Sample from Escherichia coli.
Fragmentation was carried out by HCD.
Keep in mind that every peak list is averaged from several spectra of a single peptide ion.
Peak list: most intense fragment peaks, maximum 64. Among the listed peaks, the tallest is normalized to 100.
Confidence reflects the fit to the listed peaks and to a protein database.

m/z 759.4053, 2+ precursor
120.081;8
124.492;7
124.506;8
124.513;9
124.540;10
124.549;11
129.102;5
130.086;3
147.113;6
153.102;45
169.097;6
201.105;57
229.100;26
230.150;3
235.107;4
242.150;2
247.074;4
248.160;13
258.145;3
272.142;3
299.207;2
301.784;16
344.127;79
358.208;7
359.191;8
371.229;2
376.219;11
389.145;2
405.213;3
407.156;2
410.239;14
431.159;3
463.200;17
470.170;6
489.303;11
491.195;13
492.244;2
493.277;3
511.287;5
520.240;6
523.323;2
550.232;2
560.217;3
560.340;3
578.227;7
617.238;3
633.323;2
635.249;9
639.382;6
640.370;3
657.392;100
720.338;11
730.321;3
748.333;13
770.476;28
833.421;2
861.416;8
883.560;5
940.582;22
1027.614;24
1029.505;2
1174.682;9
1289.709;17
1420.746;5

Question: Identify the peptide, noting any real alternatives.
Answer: PMDFSGIIPALQTK (99%)

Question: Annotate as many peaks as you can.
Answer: 657.39 y6 | 344.13 b3 | 201.11 a2 | 770.48 y7 | 229.10 b2 | 1027.61 y10 | 940.58 y9 | 463.20 a4 | 1289.71 y12 | 410.24 int PALQ | 748.33 b7 | 491.20 b4 | 248.16 y2 | 720.34 a7 | 489.30 y4 | 376.22 y3 | 1174.68 y11 | 635.25 b6 | 861.42 b8 | 359.19 y3-NH3 | 120.08 imm F | 358.21 y3-H2O | 578.23 b5 | 169.10 int PA | 639.38 y6-H2O | 147.11 y1 | 883.56 y8 | 129.10 y1-H2O | 511.29 int PALQT | 1420.75 y13 | 247.07 int MD | 235.11 int FS | 640.37 y6-NH3 | 617.24 b6-H2O | 405.21 int FSGI | 258.15 int SGI | 230.15 y2-H2O | 560.34 y5 | 130.09 y1-NH3 | 730.32 b7-H2O | 560.22 b5-H2O | 407.16 int DFSG | 833.42 a8 | 550.23 a5 | 1029.51 b10 | 242.15 int LQ | 371.23 int SGII